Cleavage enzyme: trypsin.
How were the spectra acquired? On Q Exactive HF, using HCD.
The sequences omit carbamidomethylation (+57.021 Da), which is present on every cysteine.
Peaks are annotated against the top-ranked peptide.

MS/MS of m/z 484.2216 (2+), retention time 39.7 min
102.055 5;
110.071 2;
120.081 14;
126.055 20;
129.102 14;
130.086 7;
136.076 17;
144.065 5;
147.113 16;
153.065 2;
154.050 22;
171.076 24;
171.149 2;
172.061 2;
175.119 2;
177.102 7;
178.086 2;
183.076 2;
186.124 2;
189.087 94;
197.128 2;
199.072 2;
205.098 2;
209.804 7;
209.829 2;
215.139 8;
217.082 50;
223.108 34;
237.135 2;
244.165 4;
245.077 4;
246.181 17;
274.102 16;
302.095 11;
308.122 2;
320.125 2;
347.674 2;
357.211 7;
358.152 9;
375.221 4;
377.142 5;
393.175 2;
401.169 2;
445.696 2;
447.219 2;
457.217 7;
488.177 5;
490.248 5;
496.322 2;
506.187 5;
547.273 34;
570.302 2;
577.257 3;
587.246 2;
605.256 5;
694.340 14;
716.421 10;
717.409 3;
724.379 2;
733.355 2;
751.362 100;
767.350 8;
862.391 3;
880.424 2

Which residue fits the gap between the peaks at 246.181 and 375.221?
It works out to 129.040, which fits glutamate (E) (residue mass 129.043).

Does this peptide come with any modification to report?
None to report.

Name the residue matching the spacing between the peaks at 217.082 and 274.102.
Difference 57.020, in line with glycine (G) (residue mass 57.021).

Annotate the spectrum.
{"147.11": "y1 +K", "246.18": "y2 +V", "375.22": "y3 +E", "490.25": "y4 +D", "547.27": "y5 +G", "694.34": "y6 +F", "347.67": "y6 2+", "751.36": "y7 +G", "217.08": "b2 +SE", "274.10": "b3 +G", "129.10": "y1-H2O", "130.09": "y1-NH3", "357.21": "y3-H2O", "733.36": "y7-H2O", "862.39": "y8-H2O", "199.07": "b2-H2O", "189.09": "a2", "177.10": "int. GF-CO", "205.10": "int. GF", "245.08": "int. DE", "320.13": "int. FGD", "377.14": "int. GFGD", "401.17": "int. GDEV", "102.06": "E immonium", "120.08": "F immonium"}

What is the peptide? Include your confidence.
SEGFGDEVK
Confidence in the match: 99%
Alternative assignments: none

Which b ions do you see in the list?
b2 and b3.